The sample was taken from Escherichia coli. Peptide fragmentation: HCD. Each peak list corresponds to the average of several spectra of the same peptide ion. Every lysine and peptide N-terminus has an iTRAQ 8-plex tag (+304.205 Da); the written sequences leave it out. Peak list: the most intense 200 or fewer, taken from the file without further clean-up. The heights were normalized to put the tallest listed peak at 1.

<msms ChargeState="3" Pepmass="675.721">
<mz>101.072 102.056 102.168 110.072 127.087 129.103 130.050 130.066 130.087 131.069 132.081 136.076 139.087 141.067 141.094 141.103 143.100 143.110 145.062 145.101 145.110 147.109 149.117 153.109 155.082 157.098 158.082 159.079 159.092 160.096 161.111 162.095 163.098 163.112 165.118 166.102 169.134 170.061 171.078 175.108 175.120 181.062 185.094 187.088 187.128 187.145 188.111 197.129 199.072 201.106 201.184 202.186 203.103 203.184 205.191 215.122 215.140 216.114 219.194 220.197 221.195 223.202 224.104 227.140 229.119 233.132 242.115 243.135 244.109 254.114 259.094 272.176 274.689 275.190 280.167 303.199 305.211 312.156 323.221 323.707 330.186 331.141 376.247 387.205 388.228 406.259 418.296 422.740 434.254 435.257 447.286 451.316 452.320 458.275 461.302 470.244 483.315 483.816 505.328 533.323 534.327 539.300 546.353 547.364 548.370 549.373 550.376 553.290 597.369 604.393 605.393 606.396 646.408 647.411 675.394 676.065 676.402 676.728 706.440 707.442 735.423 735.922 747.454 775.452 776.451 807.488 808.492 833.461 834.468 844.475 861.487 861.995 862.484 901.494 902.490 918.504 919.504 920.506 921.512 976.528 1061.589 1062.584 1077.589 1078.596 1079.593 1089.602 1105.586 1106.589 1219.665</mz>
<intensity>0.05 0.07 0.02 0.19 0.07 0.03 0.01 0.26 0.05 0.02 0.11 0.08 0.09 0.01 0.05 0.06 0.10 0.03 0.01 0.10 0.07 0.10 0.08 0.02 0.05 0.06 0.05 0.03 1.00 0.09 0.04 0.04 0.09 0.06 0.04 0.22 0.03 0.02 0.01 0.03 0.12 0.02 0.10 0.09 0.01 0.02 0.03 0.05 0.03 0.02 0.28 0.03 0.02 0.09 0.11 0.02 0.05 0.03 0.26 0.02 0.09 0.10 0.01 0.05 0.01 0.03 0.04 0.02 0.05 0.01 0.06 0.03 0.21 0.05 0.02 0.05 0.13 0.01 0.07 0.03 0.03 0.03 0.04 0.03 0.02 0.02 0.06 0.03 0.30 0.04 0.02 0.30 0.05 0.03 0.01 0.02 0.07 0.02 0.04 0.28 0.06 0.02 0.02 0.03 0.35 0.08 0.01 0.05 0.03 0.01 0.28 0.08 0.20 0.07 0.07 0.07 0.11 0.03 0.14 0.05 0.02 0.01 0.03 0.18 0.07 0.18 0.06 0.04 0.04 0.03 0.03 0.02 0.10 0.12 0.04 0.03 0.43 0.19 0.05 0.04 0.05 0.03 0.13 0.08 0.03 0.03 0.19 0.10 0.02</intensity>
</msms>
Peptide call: EVLESGWITTGPK (99%)
Modifications: only the fixed ones
Elemental formula: C78[13C]14H149N21[15N]2O27
Theoretical neutral mass: 2024.1404 Da
Cleavages seen: 12 of 12
Source protein: UDP-4-amino-4-deoxy-L-arabinose--oxoglutarate aminotransferase (arnB, P77690)
Protein positions: 28-40
Protein's organism: Escherichia coli
Order taken from the database: none
Matched peaks:
imm. E	102.056
internal GP-CO	127.087
internal TG-H2O	141.067
internal SG	145.062
internal GP	155.082
internal TG	159.079
imm. W	159.092
imm. W 13C	160.096
internal TT-CO	175.108
internal TT-H2O	185.094
internal IT-CO	187.145
internal IT-H2O	197.129
internal TT	203.103
internal IT	215.140
internal GW-CO	216.114
internal LE	243.135
internal GW	244.109
y2^2+	274.689
y2^2+ 13C	275.190
y3^2+	303.199
whole tag	305.211
internal SGW	331.141
a1	406.259
b1	434.254
b1 13C	435.257
y1	451.316
y1 13C	452.320
a2	505.328
b2	533.323
b2 13C	534.327
y2	548.370
y2 13C	549.373
y2 13C2	550.376
y3	605.393
y3 13C	606.396
b3	646.408
b3 13C	647.411
y4	706.440
y4 13C	707.442
a4	747.454
b4	775.452
b4 13C	776.451
y5	807.488
y5 13C	808.492
b5-H2O	844.475
b5	862.484
b6-H2O	901.494
b6-H2O 13C	902.490
b6	919.504
b6 13C	920.506
b6 13C2	921.512
a7	1077.589
a7 13C	1078.596
a7 13C2	1079.593
b7	1105.586
b7 13C	1106.589